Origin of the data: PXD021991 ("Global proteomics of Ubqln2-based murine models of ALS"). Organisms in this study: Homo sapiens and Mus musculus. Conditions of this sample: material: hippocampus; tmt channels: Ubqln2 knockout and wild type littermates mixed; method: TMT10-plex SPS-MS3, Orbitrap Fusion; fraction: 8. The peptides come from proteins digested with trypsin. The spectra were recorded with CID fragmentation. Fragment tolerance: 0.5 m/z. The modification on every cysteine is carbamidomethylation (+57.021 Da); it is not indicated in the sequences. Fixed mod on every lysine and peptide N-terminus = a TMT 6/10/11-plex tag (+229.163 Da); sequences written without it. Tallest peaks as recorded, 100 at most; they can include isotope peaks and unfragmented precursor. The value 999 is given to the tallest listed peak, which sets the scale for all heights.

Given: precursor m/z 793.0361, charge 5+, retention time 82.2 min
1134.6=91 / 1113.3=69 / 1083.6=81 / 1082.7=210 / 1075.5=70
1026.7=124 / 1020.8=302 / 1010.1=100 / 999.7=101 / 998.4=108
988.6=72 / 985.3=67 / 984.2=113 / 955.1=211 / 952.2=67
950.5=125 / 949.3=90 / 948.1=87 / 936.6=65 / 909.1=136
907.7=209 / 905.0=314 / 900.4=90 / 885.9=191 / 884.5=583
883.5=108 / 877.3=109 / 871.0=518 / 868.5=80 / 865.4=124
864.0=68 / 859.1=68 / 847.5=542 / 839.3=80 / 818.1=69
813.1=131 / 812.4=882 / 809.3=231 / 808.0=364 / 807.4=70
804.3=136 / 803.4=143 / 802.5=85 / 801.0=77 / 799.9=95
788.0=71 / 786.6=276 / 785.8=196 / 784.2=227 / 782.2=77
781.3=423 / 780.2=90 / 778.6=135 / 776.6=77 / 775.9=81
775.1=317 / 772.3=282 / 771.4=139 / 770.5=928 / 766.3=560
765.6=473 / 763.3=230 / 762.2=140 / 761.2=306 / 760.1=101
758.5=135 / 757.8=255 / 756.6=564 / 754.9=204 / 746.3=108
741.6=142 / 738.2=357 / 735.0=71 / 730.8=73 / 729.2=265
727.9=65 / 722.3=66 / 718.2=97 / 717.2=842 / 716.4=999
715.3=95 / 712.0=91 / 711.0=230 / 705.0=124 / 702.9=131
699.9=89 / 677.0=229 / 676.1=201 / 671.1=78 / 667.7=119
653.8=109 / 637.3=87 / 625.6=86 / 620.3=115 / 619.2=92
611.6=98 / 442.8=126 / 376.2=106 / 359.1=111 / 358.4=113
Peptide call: TTPAENGVNHTASLAPKPPSQAPHSQPAPGSVK, 0.99
PTMs: only the fixed ones
Calculated mass: 3960.1426 Da
Error: +0.4 ppm
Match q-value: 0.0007
Neutral mass: 3960.144 Da
Order not fixed by the main ion series: T1-E5, N6-G7, V8-N9, H10-T11, A12-A15, P16-K17, P19-Q26, P27-A28, G30-V32
Ions assigned:
y(1) +K 376.2
y(4) +GSV 619.2
y(5) +P 716.4
y(7) +PA 884.5
y(15)(2+) 859.1
y(16)(2+) +P 907.7
y(18)(2+) +PK 1134.6
y(22)(3+) 871.0
b(5) 729.2
b(7) +NG 900.4
b(9) +VN 1113.3
b(15)(2+) or y(21)(3+) 847.5